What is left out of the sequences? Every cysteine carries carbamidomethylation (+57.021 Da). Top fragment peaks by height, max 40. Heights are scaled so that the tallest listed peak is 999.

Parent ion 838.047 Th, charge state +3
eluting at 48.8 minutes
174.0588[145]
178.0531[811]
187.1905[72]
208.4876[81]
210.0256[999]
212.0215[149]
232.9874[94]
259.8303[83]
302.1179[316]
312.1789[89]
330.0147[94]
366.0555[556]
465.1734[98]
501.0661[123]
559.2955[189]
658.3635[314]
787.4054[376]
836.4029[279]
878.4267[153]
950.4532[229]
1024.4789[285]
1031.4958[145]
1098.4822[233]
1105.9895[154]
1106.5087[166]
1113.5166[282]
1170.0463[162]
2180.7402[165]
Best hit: (ac)-MQYYENREKDYYEVAQGQR
Match probability: 99%
Alternatives: none in contention
PTMs: acetylation on the N-terminus
Monoisotopic mass: 2511.1125 Da
Protein: Filaggrin-like protein (PARCL, Q9C7W1)
Protein's organism: Arabidopsis thaliana
Precursor neutral mass: 2511.119 Da
Fragment matches: {"b1": 174.0588, "b2": 302.1179, "b3": 465.1734, "y5": 559.2955, "y6": 658.3635, "y7": 787.4054, "y14²⁺": 878.4267, "y16²⁺": 1024.4789, "y18²⁺": 1170.0463}

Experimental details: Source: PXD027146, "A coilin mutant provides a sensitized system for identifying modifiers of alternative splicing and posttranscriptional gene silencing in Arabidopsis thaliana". Species of origin: Arabidopsis thaliana. Sample details: strain: Col-0; material: seedlings; time: 2 weeks old. Digestion: trypsin. The fragmentation method was HCD, and the measurements were made on Q Exactive.